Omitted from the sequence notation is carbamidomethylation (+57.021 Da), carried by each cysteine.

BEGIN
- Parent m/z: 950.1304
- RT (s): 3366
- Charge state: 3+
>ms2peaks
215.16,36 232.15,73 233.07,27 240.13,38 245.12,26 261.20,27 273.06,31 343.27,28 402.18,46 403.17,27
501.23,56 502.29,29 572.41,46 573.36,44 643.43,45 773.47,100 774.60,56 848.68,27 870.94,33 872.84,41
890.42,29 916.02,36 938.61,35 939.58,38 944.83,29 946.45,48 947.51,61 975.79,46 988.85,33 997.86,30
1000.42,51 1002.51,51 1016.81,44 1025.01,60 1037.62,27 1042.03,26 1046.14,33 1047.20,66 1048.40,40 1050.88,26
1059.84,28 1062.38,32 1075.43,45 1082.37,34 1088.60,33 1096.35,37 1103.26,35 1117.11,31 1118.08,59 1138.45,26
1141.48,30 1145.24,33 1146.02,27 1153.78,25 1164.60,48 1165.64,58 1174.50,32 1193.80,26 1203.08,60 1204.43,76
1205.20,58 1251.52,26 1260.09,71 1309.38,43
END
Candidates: {"ACVNN(+0.98)GIADFNSCFLYEVPLLFRK": 0.50, "ACVNNGIADFN(+0.98)SCFLYEVPLLFRK": 0.15, "ACVN(+0.98)NGIADFNSCFLYEVPLLFRK": 0.05, "something unlisted": 0.30}
The peaks do not settle the modification site.
Ion assignments, assuming the first: {"232.15": "b2", "773.47": "y6", "774.60": "y6 13C", "988.85": "b17 2+", "1025.01": "y16 2+", "1059.84": "y17 2+", "1145.24": "y19 2+", "1164.60": "y9", "1193.80": "y20-H2O 2+", "1203.08": "y20 2+", "1260.09": "y21 2+", "1309.38": "y22 2+"}

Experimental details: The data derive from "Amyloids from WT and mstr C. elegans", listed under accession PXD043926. The material is from Caenorhabditis elegans. Conditions of this sample: strain: N2; genotype: wild type; material: whole worms; time: young adult; extract: amyloid enrichment (water-recovered, NaCl-precipitated insoluble fraction). Digest: trypsin. How were the spectra acquired? On Orbitrap Fusion Lumos, using HCD. Fragment tolerance: 0.5 m/z.